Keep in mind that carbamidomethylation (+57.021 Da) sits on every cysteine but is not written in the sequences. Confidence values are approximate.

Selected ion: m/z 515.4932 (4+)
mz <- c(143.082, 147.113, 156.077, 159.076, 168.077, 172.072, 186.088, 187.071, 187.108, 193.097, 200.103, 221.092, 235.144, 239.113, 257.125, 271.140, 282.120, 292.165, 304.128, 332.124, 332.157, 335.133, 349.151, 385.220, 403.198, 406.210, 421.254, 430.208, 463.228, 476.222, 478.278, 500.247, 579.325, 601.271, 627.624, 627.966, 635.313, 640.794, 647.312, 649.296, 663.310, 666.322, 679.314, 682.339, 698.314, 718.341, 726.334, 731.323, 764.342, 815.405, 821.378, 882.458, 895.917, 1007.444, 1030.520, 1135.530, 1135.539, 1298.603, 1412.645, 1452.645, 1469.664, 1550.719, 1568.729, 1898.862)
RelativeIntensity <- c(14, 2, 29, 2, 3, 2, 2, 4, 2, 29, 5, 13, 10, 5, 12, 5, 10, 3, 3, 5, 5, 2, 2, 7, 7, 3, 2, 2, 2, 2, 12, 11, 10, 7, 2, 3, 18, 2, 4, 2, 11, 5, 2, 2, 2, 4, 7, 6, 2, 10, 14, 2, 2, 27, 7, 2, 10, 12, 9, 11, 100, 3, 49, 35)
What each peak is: y(1) 156.077 | y(2) 257.125 | y(3) 385.220 | y(4) 500.247 | y(5) 663.310 | y(5)++ 332.157 | y(7) 821.378 | y(9) 1007.444 | y(10) 1135.539 | y(11) 1298.603 | y(12) 1412.645 | y(13) 1469.664 | y(14) 1568.729 | b(2) 143.082 | b(3) 271.140 | b(7) 647.312 | y(2)-H2O 239.113 | y(11)-H2O++ 640.794 | y(12)-NH3++ 698.314 | y(13)-NH3 1452.645 | y(13)-H2O++ 726.334 | y(14)-H2O 1550.719 | y(17)-H2O 1898.862 | internal GT 159.076 | internal GN 172.072 | internal QG 186.088 | internal GE 187.071 | internal GY-CO 193.097 | internal AQ 200.103 | internal GY 221.092 | internal YK 292.165 | internal GNY 335.133 | internal QGY 349.151 | internal NYK 406.210 | internal GNYK 463.228
Match: AAQGYVGNYKGEGTYDKTH
Estimated confidence: very strong
Alternatives: none
Mods: none
Chemical formula: C90H131N25O31
Share of listed intensity explained: 76%
Observed mass: 2057.944 Da
Order not fixed by the main ion series: G4-Y5, G11-E12, G13-T14

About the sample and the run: Species of origin: Nematostella vectensis. The proteins underwent trypsin digestion. Mass spectrometer used: Q Exactive. These are deconvoluted peaks, so an ion of higher charge, the precursor included, can appear at its 1+ m/z.